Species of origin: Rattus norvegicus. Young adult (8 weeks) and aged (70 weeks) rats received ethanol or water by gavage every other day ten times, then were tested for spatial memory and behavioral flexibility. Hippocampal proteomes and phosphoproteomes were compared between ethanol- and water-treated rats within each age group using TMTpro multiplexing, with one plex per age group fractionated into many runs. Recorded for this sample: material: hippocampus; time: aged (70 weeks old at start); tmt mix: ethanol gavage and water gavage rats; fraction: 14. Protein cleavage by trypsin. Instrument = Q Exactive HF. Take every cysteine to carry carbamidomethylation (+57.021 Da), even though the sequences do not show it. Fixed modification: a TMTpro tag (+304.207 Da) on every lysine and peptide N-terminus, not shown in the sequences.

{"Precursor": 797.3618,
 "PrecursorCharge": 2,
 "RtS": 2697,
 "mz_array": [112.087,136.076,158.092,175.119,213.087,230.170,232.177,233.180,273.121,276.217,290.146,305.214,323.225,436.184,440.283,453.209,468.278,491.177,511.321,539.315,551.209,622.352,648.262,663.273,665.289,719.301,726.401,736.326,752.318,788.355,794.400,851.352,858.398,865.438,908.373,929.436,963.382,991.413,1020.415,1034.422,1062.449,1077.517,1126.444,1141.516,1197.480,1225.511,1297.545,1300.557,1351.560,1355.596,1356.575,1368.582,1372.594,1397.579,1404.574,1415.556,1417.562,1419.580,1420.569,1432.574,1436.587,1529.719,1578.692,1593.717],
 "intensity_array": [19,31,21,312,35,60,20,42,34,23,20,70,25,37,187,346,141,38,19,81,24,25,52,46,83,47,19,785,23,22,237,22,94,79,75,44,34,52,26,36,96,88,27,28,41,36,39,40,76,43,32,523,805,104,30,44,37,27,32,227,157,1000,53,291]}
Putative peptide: YAM(ox)GDAPDYDR
Assignment confidence: 98%
Modifications: oxidation on M3
Formula: C62[13C]7H101N15[15N]2O24S
Monoisotopic mass: 1592.7102 Da
Bonds covered: 9 of 10
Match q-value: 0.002
Neutral mass: 1592.709 Da
Order not shown by the fragments: P7-D8
Matched peaks: Imm-R-NH3 = 112.087, Imm-Y = 136.076, y1-NH3 = 158.092, y1 = 175.119, y2-NH3 = 273.121, y2 = 290.146, tag ion = 305.214, y3-NH3 = 436.184, a1 = 440.283, y3 = 453.209, b1 = 468.278, internal PDYD = 491.177, a2 = 511.321, b2 = 539.315, y4-NH3 = 551.209, b3-CH4SO = 622.352, y5-NH3 = 648.262, y5 = 665.289, y6-NH3 = 719.301, y6 = 736.326, p-H2O^2+ = 788.355, b5-CH4SO = 794.400, y7 = 851.352, b5 = 858.398, b6-CH4SO = 865.438, y8 = 908.373, b6 = 929.436, y9-CH4SO = 991.413, y10-CH4SO = 1062.449, b8-CH4SO = 1077.517, y10 = 1126.444, b8 = 1141.516, p = 1593.717